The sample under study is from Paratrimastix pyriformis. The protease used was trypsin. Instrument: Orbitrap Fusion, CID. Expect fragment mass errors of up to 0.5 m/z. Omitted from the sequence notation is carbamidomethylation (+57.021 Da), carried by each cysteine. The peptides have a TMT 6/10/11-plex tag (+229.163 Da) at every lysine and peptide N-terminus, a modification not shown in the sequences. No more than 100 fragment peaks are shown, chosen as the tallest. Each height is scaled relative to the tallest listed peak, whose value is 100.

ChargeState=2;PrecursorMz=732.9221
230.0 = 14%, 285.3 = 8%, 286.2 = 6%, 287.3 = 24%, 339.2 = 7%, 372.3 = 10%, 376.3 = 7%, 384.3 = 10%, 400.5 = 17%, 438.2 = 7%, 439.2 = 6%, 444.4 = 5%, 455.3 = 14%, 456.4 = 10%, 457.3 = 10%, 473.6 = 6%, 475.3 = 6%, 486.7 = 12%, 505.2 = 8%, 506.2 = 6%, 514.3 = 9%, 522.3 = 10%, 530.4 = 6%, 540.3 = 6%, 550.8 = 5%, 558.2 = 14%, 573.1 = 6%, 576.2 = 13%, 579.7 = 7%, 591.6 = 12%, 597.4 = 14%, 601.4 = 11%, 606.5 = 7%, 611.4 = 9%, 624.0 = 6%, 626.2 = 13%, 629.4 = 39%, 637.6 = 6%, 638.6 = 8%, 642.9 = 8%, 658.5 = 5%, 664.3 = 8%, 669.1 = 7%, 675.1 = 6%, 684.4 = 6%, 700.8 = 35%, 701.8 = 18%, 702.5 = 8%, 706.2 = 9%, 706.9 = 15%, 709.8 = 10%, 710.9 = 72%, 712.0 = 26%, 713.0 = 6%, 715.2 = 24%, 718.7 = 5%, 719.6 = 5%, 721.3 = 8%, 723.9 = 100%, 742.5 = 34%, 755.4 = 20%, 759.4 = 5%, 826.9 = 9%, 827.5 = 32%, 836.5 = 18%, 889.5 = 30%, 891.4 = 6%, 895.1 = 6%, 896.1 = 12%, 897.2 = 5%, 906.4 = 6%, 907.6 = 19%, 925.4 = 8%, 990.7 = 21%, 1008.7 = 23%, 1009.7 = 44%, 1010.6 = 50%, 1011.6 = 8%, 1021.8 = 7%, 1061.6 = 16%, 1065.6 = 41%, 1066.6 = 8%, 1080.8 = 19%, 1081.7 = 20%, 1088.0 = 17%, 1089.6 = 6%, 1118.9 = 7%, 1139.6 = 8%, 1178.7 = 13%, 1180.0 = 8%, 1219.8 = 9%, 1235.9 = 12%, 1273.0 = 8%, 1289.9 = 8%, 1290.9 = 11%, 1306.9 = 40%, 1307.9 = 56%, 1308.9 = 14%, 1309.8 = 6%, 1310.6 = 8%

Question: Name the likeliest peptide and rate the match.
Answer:
1. GLGTALFTAGTAR	0.99

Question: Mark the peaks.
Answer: y5 (475.3) | y6 (576.2) | y8 (836.5) | y9 (907.6) | y10 (1008.7) | y11 (1065.6) | y12 (1178.7) | b1 (287.3) | b2 (400.5) | b5 (629.4) | b6 (742.5) | b7 (889.5) | b8 (990.7) | b9 (1061.6) | b10 (1118.9) | b11 (1219.8) | b12 (1290.9) | b4-H2O (540.3) | b5-H2O (611.4) | a2 (372.3) | a4 (530.4) | a5 (601.4) | b4 or y6-H2O (558.2) | prec-H2O^2 (723.9) | y11+i (1066.6)

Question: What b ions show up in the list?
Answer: b1, b2, b5, b6, b7, b8, b9, b10, b11 and b12.

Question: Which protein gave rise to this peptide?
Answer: Membrane carrier 2 (PAPYR_3574, M4QUY4), residues 72 to 84.

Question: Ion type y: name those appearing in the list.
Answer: y5, y6, y8, y9, y10, y11 and y12.